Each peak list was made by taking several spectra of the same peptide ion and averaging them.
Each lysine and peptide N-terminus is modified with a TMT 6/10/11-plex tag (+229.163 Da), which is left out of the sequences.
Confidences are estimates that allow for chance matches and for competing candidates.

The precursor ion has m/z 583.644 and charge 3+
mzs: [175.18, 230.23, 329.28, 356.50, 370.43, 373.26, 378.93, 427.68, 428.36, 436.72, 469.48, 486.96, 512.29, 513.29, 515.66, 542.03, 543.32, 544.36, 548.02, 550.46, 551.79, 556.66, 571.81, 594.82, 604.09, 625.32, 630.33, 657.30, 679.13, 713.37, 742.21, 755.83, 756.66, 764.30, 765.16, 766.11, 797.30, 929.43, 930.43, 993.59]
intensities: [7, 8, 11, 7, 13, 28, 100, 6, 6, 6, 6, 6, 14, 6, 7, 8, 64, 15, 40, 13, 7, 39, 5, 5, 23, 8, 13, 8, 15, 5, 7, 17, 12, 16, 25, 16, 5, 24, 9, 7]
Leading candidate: VVDSM[Oxidation]TDNLRPTR
Match confidence: 99%
Modifications: oxidation on M5
Elemental formula: C69[13C]4H126N21[15N]O25S
Calculated monoisotopic mass: 1747.9090 Da
Intensity explained: 50%
Residues the ladder does not order: N8-R10, P11-T12
Assignments:
- y1, 175.18
- b1, 329.28
- y3, 373.26
- y6++, 378.93
- b2, 428.36
- y7++, 436.72
- y8++, 486.96
- y4-NH3, 512.29
- y4-NH3 iso1, 513.29
- b3, 543.32
- b3 iso1, 544.36
- y10-H2O++, 594.82
- y10++, 604.09
- y5-NH3, 625.32
- b4, 630.33
- b7, 993.59

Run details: The sample was obtained from Zea mays. Fragmentation used: CID. MS2 resolution: low (0.5 m/z tolerance).